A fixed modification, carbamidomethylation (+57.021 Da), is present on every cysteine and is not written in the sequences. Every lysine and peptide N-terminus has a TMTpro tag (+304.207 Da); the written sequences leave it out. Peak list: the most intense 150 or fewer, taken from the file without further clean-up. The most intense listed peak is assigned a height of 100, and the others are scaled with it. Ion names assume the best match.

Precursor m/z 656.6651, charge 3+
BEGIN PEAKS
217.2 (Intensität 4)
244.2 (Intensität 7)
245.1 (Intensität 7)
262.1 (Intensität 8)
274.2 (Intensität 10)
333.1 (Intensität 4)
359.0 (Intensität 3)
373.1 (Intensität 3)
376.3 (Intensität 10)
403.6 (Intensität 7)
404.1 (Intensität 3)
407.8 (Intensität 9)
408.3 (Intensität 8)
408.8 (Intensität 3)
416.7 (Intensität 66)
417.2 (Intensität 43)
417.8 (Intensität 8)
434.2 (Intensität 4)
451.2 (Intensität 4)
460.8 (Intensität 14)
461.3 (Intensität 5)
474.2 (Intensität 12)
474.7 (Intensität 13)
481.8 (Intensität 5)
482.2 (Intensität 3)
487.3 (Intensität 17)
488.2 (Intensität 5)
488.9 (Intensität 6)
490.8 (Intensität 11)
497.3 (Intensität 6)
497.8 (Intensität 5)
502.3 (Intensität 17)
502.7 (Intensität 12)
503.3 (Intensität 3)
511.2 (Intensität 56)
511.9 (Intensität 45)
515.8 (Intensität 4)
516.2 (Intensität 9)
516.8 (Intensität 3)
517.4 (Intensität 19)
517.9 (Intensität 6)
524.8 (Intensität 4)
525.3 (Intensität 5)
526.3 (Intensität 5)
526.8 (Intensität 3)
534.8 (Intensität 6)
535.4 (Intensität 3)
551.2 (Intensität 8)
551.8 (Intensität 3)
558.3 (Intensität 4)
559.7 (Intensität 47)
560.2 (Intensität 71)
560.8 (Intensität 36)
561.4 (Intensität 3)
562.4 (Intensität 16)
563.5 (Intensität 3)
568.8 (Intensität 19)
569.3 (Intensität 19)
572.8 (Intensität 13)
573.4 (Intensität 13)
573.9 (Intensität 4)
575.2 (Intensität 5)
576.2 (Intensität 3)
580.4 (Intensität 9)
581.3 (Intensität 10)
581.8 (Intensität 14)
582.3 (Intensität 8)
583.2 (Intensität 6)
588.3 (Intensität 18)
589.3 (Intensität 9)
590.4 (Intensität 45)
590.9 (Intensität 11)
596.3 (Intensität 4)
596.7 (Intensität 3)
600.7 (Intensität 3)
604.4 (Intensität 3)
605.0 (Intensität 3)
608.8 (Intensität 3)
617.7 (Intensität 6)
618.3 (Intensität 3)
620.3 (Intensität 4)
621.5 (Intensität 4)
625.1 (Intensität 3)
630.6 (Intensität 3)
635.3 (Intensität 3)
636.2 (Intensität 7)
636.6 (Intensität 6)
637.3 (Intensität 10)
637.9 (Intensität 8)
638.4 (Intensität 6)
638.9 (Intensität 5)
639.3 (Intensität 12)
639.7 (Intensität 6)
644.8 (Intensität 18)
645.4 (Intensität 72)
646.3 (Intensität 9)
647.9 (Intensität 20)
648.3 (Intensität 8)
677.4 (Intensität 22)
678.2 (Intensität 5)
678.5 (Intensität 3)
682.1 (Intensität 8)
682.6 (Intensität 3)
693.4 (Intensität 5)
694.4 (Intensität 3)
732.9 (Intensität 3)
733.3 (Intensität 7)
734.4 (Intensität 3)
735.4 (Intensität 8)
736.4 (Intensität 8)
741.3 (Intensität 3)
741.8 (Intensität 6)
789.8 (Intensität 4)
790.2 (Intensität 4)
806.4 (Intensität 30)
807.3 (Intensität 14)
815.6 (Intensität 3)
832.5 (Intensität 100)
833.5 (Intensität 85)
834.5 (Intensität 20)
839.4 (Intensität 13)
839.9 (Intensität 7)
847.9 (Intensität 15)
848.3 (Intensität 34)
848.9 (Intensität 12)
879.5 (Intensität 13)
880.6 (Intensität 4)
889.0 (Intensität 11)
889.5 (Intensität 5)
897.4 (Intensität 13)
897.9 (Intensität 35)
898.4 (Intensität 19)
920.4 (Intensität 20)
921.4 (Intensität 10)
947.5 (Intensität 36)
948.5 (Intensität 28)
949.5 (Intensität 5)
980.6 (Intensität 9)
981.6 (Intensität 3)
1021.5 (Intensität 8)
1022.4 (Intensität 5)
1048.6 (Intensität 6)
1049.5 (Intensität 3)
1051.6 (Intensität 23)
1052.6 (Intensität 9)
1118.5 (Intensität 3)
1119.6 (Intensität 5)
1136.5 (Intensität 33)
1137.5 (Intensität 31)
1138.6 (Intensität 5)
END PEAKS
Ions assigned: y2 (274.2) | y4 (487.3) | y5 (588.3) | y6 (735.4) | y7 (832.5) | y7^2 (416.7) | y8 (947.5) | y8^2 (474.7) | y9 (1048.6) | y9^2 (524.8) | y10^2 (581.8) | b1 (376.3) | b2 (562.4) | b3 (677.4) | b4 (806.4) | b5 (920.4) | b6 (1021.5) | b7 (1136.5) | b7^2 (568.8) | b12^2 (848.3) | b13^2 (897.9) | b7-H2O^2 (559.7) | y4 13C (488.2) | b2 13C (563.5) | y5 13C (589.3) | b4 13C (807.3) | b5 13C (921.4) | y8 13C (948.5) | b6 13C (1022.4) | y9 13C (1049.5)
Peptide: AWDENTDPFTNVVR
Chance of being right: 99%
PTMs: only the fixed ones | Elemental formula: C81[13C]7H131N21[15N]2O28 | Theoretical neutral mass: 1966.9709 Da | Share of listed intensity explained: 34% | Order taken from the database: N11-V12

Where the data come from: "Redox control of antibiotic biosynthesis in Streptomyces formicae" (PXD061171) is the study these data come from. Species: Streptomyces formicae. Recorded for this sample: material: whole-cell biomass; medium: SFM agar; time: 5 days growth. Protease: trypsin. Fragmentation by CID; spectra measured on Orbitrap Eclipse. Low-resolution MS/MS; allow 0.5 m/z on fragment masses.